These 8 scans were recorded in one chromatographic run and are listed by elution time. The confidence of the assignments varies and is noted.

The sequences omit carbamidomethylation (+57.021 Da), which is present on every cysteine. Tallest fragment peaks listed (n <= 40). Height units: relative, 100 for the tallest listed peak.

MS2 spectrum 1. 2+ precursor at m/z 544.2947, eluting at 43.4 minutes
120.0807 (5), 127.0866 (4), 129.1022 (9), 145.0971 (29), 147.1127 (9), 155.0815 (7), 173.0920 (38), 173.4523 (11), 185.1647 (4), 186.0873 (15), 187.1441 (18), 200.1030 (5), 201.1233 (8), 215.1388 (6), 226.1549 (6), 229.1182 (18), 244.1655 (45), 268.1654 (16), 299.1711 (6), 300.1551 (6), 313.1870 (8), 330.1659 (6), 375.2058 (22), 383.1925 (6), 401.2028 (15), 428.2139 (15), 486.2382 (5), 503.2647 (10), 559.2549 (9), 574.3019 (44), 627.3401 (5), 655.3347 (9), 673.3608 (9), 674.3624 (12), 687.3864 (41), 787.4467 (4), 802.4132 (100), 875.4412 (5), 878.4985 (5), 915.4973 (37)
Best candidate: no peptide assigned

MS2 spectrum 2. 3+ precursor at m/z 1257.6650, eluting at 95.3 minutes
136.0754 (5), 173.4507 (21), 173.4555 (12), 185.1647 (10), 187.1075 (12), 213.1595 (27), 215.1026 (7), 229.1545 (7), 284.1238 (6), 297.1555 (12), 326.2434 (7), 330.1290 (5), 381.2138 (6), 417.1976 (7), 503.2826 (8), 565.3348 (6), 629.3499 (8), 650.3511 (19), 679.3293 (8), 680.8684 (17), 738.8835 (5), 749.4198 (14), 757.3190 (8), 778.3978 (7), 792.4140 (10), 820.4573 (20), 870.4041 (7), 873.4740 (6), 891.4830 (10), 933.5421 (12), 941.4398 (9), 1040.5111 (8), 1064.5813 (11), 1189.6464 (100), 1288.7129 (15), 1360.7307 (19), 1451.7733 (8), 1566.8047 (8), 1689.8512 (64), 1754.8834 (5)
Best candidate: none found

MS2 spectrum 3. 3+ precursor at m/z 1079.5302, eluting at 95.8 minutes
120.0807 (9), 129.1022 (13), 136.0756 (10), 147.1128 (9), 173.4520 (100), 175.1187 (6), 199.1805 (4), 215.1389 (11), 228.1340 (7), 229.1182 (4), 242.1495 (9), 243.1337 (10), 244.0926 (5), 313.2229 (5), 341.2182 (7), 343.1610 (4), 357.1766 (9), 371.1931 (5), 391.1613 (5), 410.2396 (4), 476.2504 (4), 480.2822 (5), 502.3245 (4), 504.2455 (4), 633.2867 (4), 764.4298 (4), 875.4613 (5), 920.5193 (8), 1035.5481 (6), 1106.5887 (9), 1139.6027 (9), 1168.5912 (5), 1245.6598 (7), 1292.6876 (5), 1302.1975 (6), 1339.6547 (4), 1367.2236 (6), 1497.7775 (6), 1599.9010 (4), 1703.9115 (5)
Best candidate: no reliable match

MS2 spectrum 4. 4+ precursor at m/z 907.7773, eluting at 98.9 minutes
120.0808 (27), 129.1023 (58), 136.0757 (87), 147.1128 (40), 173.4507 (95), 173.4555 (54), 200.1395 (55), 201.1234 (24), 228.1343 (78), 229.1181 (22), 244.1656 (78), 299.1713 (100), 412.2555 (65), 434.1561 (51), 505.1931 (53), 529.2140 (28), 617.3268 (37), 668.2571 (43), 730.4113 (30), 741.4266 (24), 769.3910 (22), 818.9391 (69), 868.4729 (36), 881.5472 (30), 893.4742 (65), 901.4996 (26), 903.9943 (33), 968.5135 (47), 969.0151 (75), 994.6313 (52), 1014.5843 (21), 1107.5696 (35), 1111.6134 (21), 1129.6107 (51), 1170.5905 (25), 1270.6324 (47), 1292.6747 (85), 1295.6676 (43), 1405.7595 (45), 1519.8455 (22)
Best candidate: unidentified

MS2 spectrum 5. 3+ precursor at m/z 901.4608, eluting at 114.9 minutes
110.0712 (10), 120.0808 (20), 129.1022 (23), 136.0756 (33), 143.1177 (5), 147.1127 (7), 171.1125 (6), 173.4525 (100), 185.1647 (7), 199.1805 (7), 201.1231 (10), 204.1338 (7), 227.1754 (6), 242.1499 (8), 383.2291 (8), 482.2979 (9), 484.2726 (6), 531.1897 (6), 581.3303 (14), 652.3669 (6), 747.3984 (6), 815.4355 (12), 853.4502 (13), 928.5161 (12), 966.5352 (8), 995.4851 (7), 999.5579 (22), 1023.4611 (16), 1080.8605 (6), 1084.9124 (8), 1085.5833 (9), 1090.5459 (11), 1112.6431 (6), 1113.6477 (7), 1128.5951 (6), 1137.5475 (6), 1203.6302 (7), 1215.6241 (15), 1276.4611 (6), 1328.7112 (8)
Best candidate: unknown
Several fragments fit a peptide of similar m/z: QMYDGDMYGSGAVLSEAYIAYTIGK, charge 3, m/z 901.75; its peaks: y1 147.1127, y2 204.1338, y5 581.3303, y6 652.3669, y8 928.5161, y9 999.5579, y10 1128.5951, y11 1215.6241, b12 1276.4611, y12 1328.7112

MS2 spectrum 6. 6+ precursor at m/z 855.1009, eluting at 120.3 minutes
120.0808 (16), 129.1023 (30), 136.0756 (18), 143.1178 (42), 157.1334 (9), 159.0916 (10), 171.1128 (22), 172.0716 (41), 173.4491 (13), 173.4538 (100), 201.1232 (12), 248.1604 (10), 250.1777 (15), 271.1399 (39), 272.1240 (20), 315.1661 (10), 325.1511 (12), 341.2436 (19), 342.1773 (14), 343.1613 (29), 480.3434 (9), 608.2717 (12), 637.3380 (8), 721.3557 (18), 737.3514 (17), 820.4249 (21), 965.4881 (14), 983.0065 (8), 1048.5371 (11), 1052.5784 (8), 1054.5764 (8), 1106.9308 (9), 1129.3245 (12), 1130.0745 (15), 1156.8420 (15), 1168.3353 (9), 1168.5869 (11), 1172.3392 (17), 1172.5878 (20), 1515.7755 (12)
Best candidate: none found

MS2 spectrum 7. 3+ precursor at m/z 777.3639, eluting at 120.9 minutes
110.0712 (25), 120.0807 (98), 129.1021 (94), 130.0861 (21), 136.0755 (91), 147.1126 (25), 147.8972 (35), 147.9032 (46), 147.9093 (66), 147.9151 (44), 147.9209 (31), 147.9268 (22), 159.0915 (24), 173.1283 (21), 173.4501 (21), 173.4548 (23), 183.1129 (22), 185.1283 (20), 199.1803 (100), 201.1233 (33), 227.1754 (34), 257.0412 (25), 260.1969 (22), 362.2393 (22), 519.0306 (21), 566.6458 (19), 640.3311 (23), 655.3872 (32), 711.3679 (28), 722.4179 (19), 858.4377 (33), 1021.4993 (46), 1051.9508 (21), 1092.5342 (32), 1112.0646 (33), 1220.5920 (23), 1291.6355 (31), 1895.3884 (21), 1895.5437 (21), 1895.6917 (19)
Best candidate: none found

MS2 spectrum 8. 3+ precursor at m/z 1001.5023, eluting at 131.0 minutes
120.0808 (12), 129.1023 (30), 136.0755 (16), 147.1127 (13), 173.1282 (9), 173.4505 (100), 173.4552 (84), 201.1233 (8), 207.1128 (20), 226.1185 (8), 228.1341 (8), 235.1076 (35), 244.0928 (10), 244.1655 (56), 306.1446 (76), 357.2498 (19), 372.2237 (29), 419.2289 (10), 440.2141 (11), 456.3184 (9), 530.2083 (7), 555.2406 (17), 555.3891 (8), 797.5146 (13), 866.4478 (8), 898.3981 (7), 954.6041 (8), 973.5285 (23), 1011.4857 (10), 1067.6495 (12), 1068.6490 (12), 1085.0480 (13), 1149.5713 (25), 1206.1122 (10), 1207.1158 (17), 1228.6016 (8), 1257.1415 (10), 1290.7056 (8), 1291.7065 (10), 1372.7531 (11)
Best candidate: not identified

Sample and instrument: Species in the dataset: Sulfurospirillum multivorans and Sulfurospirillum cavolei NBRC 109482. Proteomics of Sulfurospirillum multivorans and Sulfurospirillum cavolei to study fermentative hydrogen production. Cells were grown on pyruvate alone (fermentation) or pyruvate with fumarate as electron acceptor (respiration), and their proteomes were compared to identify the hydrogenase and enzymes involved in fermentation. Experimental condition: material: cells; extract: crude extract, short SDS gel cleanup. Protein cleavage by trypsin. Spectra were recorded on Orbitrap Fusion using HCD fragmentation.